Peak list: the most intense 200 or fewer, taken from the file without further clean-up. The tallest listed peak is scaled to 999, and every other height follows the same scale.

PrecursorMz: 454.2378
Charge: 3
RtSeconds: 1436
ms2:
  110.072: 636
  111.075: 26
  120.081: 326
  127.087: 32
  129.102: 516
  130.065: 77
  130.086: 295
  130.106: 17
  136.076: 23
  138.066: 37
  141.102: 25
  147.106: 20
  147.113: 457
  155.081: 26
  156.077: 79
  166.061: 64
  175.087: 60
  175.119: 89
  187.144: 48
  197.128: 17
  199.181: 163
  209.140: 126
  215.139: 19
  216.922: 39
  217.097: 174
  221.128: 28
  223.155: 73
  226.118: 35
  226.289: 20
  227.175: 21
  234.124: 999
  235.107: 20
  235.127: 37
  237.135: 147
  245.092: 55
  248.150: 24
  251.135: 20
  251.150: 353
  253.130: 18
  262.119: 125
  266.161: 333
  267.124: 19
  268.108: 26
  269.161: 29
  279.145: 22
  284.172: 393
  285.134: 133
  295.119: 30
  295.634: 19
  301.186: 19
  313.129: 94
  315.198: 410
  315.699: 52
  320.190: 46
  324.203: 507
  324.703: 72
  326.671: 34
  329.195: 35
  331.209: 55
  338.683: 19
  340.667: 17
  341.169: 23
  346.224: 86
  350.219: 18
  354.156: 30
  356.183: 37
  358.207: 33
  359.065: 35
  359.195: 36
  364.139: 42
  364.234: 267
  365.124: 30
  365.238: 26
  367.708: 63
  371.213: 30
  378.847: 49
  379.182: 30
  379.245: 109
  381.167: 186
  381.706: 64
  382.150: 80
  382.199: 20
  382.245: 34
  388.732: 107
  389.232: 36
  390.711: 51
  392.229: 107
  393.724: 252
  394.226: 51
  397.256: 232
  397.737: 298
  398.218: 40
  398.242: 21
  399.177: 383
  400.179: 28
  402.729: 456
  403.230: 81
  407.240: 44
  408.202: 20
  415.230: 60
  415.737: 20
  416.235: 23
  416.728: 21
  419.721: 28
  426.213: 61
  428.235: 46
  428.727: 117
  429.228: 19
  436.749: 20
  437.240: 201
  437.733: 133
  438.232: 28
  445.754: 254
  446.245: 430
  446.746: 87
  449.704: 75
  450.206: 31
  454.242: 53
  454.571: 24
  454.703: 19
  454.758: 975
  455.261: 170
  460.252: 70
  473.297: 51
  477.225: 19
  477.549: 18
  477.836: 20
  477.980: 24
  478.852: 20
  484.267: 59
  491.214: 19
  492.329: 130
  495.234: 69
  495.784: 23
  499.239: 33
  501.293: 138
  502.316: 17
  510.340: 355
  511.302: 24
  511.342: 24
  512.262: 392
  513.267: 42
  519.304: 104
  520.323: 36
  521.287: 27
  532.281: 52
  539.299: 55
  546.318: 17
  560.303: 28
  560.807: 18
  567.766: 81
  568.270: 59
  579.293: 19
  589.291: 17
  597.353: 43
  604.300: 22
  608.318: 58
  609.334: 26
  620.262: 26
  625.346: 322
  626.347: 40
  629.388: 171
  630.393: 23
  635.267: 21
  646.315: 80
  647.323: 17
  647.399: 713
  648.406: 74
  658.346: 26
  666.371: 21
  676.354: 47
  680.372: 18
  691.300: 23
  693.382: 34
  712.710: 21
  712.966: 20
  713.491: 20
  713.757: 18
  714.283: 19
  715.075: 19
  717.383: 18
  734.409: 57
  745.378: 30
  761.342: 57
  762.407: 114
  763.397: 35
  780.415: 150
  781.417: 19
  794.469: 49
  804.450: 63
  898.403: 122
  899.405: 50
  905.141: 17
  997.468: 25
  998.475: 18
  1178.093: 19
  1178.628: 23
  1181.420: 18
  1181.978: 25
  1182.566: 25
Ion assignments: {"175.119": "y1 +R", "331.209": "y3 +GV", "460.252": "y4 +E", "589.291": "y5 +E", "646.315": "y6 +G", "761.342": "y7 +D", "898.403": "y8 +H", "449.704": "y8++", "997.468": "y9 +V", "499.239": "y9++", "567.766": "y10++ +H", "378.847": "y10+++", "227.175": "b2 +LI", "364.234": "b3 +H", "346.224": "b3-H2O", "199.181": "a2", "110.072": "H immonium", "111.075": "H immonium M+1", "365.238": "b3 M+1", "379.182": "y10+++ M+1", "450.206": "y8++ M+1", "568.270": "y10++ M+1", "647.323": "y6 M+1", "899.405": "y8 M+1", "998.475": "y9 M+1"}
Match: LIHVHDGEEGVR
Certainty: 0.90
Competing matches: none
Mods: none
Formula: C58H93N19O19
Theoretical neutral mass: 1359.6895 Da
Precursor error: +1.5 ppm
Explained intensity: 11%
From protein: threonine synthase (A0A0F7SNC4)
Precursor neutral mass: 1359.692 Da
Likely interfering peptide: NFHLIHK (2+, m/z 454.76): y1 147.113, b2 262.119, y2 284.172, y3 397.256, b3 399.177, y4 510.340, b4 512.262, b5 625.346, y5 647.399, b6 762.407, y6 794.469

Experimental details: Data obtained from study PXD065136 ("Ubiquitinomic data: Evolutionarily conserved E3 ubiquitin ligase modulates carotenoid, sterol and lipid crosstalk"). The sample was obtained from Phaffia rhodozyma. Conditions of this sample: strain: CBS 6938; genotype: wild type; material: cells; time: 12 h culture; extract: K-ε-GG ubiquitin remnant peptide enrichment. The protease here was trypsin. Tandem mass spectra were obtained on Q Exactive HF-X by means of HCD fragmentation.